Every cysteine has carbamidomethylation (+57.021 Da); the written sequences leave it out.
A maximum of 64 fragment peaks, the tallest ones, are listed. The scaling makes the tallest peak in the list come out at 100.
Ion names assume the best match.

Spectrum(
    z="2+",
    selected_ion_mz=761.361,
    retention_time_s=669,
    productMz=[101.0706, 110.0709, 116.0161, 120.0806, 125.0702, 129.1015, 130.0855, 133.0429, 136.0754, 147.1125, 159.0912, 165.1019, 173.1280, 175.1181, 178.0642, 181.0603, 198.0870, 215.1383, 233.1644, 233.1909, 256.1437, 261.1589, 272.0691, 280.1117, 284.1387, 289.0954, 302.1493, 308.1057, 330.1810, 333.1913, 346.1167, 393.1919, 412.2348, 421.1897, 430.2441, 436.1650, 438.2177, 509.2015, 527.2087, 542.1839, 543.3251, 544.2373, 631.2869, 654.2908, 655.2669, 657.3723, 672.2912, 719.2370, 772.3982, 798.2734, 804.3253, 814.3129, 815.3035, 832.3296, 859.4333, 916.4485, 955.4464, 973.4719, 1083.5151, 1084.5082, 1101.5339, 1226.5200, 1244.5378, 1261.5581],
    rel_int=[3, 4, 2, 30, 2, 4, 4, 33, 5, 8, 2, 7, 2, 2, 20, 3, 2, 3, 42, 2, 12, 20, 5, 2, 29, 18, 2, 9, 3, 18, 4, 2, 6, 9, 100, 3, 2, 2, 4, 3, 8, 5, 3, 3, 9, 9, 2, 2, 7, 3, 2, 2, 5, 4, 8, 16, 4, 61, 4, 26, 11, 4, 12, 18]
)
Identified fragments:
- y1, 147.1125
- y2, 333.1913
- y3, 430.2441
- y4, 543.3251
- y5, 657.3723
- y6, 772.3982
- y7, 859.4333
- y8, 916.4485
- y9, 973.4719
- y10, 1101.5339
- y11, 1261.5581
- y11^2+, 631.2869
- b2, 261.1589
- b3, 421.1897
- y1-H2O, 129.1015
- y1-NH3, 130.0855
- y3-H2O, 412.2348
- y10-H2O, 1083.5151
- y10-NH3, 1084.5082
- y11-NH3, 1244.5378
- a2, 233.1644
- a3, 393.1919
- internal-PW-CO, 256.1437
- internal-FC-CO, 280.1117
- internal-PW, 284.1387
- internal-CQ, 289.0954
- internal-FC, 308.1057
- internal-CQG, 346.1167
- internal-FCQ, 436.1650
- imm Q, 101.0706
- imm F, 120.0806
- imm C(cam), 133.0429
- imm W, 159.0912
Proposed peptide: LFCQGGSDNLPWK
Probability: 99%
Not ruled out: -
PTMs: only the fixed ones; Molecular formula: C68H100N18O20S; Monoisotopic mass: 1520.7082 Da; Intensity explained: 82%; Bond coverage: 11 of 12; Precursor neutral mass: 1520.707 Da; Order taken from the database: L1-F2

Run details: The sample: material: cells. The proteins had been digested by trypsin. Instrument: Orbitrap Fusion Lumos.